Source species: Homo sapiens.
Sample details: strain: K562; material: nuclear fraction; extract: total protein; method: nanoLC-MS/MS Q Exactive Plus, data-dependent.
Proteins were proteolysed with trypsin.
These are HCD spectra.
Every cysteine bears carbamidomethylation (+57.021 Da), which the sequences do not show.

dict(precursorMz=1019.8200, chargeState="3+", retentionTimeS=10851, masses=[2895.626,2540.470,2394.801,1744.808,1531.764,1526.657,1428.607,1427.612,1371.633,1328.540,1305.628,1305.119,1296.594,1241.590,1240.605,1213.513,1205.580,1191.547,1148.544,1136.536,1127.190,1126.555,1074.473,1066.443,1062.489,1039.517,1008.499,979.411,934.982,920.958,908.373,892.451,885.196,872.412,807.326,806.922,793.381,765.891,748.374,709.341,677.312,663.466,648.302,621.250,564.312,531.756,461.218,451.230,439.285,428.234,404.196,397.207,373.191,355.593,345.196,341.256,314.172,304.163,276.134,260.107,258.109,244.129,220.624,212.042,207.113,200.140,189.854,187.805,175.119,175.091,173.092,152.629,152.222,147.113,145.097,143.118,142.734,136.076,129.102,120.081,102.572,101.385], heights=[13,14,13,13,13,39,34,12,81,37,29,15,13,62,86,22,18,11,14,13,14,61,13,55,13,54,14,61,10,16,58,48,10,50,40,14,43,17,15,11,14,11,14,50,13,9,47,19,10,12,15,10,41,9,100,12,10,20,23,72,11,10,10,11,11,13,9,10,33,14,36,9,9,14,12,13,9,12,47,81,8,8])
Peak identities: 147.113: y1, 404.196: y3, 461.218: y4, 621.250: y5, 807.326: y6, 908.373: y7, 979.411: y8, 1066.443: y9, 1213.513: y10, 1328.540: y11, 1427.612: y12, 1526.657: y13, 1148.544: y21²⁺, 1240.605: y23²⁺, 1305.119: y24²⁺, 173.092: b2, 648.302: b6, 765.891: b15²⁺, 1039.517: b20²⁺, 129.102: y1-H2O, 1296.594: y24-NH3²⁺, 806.922: b16-NH3²⁺, 145.097: a2, 258.109: int. DAA, 314.172: int. EAL, 341.256: int. KLV, 120.081: imm(F), 1305.628: y24²⁺+i, 1428.607: y12+i
What it could be:
* TAFQEALDAAGDKLVVVDFSATWCGPCK as its M+1 isotope (90%)
Modified residues: only the fixed ones | Chemical formula: C135H206N34O43S2 | Calculated mass: 3055.4419 Da | Matched intensity: 46% | From protein: Thioredoxin (TXN, P10599) | Position in protein: 9-36 | Protein's organism: Homo sapiens | Observed mass: 3056.438 Da (M+1 peak) | Stretches of unproven order: T1-A2, F3-Q4, D8-V15, P26-C27